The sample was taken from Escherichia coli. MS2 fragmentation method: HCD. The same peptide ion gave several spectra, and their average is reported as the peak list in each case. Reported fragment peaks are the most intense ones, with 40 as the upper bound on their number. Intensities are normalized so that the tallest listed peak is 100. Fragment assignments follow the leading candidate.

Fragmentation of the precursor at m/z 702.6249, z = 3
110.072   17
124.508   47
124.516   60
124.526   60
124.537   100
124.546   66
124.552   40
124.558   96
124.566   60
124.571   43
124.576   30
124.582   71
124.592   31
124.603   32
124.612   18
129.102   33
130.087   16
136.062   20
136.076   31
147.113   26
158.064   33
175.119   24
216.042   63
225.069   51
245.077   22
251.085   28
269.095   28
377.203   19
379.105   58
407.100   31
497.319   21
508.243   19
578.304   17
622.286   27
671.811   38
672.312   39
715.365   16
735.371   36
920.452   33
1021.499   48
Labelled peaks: Imm-H = 110.072, Imm-Y = 136.076, y1 = 175.119, Imm-Y(ph) = 216.042, a2 = 379.105, b2 = 407.100, y9^2+ = 508.243, y5 = 578.304, y12^2+ = 671.811, y12^2+ M+1 = 672.312, y6 = 715.365
Best match: YY(+79.97)DELPTEGNEHGQAFR
Assignment confidence: leaning, 70%
Alternative assignments: Y(+79.97)YDELPTEGNEHGQAFR [doubtful, 15%]
Same sequence; the site is what is uncertain.